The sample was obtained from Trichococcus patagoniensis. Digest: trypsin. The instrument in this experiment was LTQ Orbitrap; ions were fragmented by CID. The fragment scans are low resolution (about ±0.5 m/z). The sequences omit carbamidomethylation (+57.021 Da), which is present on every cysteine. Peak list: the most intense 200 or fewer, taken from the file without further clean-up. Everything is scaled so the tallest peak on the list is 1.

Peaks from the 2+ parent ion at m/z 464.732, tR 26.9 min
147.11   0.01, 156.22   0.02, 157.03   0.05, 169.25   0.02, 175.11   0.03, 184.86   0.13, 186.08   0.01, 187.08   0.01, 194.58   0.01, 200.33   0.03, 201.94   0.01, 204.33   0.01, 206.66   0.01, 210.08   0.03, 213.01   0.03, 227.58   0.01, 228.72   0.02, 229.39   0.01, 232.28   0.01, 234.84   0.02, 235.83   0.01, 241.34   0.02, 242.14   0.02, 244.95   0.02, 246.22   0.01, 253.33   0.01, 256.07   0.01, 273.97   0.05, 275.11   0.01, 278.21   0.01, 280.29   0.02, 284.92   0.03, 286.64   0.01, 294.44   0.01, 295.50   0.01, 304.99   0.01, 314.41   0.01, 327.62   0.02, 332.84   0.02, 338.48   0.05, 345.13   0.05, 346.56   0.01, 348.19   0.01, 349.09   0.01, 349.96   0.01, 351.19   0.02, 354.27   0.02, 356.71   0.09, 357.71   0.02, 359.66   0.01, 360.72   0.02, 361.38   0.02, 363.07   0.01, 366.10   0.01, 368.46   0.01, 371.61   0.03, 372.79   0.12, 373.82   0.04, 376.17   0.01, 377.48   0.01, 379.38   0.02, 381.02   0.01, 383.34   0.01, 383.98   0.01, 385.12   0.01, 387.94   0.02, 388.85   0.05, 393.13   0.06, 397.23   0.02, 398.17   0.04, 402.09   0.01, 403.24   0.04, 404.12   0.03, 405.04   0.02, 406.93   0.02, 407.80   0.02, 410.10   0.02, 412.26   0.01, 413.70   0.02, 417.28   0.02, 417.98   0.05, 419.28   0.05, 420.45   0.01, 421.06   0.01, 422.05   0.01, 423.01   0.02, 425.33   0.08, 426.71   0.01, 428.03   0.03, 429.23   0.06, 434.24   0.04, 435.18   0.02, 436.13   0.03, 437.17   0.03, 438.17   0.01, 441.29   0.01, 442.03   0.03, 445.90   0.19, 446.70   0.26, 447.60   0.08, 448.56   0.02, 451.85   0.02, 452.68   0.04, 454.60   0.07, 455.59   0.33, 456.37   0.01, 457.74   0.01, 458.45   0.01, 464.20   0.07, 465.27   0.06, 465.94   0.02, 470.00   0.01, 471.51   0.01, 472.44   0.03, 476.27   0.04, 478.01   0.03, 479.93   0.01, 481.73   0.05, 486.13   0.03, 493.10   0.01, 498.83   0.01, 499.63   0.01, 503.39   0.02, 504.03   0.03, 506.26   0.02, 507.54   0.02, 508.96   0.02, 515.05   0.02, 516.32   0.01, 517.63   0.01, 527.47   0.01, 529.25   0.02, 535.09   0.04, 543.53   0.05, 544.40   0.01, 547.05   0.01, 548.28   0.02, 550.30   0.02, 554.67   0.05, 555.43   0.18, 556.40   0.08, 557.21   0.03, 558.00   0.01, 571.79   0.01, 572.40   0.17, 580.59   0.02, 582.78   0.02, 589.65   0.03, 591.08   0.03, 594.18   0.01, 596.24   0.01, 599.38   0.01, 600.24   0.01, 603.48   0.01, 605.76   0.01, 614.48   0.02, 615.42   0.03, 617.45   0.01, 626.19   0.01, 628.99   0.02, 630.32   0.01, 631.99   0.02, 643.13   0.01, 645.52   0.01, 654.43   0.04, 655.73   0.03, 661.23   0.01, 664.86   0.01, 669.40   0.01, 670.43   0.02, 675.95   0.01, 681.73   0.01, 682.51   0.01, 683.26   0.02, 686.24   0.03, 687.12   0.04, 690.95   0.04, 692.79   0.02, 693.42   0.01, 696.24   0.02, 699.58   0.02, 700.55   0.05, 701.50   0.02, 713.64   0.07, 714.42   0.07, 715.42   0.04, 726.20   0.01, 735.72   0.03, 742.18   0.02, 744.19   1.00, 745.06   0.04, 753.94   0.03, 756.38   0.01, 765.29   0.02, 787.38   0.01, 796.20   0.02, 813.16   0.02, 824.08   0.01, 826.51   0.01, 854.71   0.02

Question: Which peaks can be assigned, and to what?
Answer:
175.11 y1 +R
425.33 y3 +SY
572.40 y4 +F
687.12 y5 +D
744.19 y6 +G
372.79 y6++
184.86 b2 +AL
504.03 b5 +GDF
591.08 b6 +S
486.13 b5-H2O
455.59 precursor-H2O++
745.06 y6 iso1

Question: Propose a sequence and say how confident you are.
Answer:
  ALGDFSYR 99%